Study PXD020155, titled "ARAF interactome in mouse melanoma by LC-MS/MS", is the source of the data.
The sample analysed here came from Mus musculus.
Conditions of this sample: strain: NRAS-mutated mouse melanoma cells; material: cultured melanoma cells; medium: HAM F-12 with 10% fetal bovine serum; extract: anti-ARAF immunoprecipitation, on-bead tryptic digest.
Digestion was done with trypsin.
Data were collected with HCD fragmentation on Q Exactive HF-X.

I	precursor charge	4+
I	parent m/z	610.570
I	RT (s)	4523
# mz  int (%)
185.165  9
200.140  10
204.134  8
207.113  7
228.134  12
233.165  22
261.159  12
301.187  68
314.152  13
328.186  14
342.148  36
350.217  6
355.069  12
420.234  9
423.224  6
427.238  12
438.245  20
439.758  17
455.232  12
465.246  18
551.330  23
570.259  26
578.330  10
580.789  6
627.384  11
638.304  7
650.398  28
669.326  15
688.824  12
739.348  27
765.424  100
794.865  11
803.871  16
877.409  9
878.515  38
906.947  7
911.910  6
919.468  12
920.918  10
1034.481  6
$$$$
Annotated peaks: no ion series assigned
Best candidate: not identified
Precursor neutral mass: 2438.251 Da